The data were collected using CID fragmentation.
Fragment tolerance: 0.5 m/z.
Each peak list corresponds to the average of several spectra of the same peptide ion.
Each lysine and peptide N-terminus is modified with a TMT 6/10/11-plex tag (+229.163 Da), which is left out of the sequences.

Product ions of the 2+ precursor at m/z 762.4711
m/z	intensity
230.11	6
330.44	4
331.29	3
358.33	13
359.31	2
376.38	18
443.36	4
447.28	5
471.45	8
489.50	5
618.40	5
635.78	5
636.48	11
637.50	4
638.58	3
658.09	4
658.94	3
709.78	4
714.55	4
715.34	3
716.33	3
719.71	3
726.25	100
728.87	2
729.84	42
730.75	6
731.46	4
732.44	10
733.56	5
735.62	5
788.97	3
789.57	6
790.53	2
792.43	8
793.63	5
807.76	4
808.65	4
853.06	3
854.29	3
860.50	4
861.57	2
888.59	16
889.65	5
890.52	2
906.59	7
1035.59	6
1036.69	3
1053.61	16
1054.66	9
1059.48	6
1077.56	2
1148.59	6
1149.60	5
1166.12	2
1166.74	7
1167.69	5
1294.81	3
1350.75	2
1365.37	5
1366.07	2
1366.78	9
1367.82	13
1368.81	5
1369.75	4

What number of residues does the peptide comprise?
A total of 9 residues.

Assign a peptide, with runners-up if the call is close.
QIFNGVFLK
Est. probability: 0.99

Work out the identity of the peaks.
376.38 -> y1; 489.50 -> y2; 636.48 -> y3; 735.62 -> y4; 792.43 -> y5; 906.59 -> y6; 1053.61 -> y7; 1166.74 -> y8; 358.33 -> b1; 732.44 -> b4; 789.57 -> b5; 888.59 -> b6; 1035.59 -> b7; 1148.59 -> b8; 714.55 -> b4-H2O; 443.36 -> a2; 860.50 -> a6; 471.45 -> b2 or y2-H2O; 637.50 -> y3 M+1; 733.56 -> b4 M+1; 790.53 -> b5 M+1; 793.63 -> y5 M+1; 1054.66 -> y7 M+1; 1149.60 -> b8 M+1; 1167.69 -> y8 M+1

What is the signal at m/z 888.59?
m/z 888.59: b6, the first 6 residues (QIFNGV), charge 1+.